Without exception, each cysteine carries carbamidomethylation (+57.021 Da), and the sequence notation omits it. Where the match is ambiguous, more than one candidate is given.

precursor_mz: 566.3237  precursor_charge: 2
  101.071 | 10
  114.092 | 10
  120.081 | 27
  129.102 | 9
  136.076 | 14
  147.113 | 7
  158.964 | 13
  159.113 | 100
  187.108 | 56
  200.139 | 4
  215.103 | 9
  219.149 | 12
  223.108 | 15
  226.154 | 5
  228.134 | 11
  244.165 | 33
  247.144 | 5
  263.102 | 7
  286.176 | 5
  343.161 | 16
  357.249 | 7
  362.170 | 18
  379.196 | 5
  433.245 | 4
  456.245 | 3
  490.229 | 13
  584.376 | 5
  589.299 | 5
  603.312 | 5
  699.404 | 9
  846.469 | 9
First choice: SVVFDVQIPK
Confidence: 99%
Monoisotopic mass: 1130.6336 Da; Precursor mass error: -0.6 ppm; Intensity explained: 85%; Bonds covered: 7 of 9; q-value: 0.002; Organism: Mus musculus; Measured neutral mass: 1130.633 Da; Residues whose order the peaks leave open: S1-V2, V6-Q7
Peak identities: 101.071 = imm. Q, 120.081 = imm. F, 129.102 = y1-H2O, 147.113 = y1, 159.113 = a2, 187.108 = b2, 200.139 = int(VQ-CO), 215.103 = int(DV), 219.149 = int(VF-CO), 226.154 = y2-H2O, 228.134 = int(VQ), 244.165 = y2, 247.144 = int(VF), 263.102 = int(FD), 286.176 = b3, 343.161 = int(DVQ), 357.249 = y3, 362.170 = int(VFD), 433.245 = b4, 456.245 = int(DVQI), 490.229 = int(FDVQ), 584.376 = y5, 699.404 = y6, 846.469 = y7

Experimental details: Sample organism: Mus musculus. The study used heparin affinity proteomics to identify heparin-binding proteins in pancreas and plasma of normal mice and mice with caerulein-induced acute pancreatitis. This dataset covers the heparin-bound fraction of plasma from normal mice and mice with acute pancreatitis. Proteins were subjected to digestion with trypsin. The data come from Q Exactive.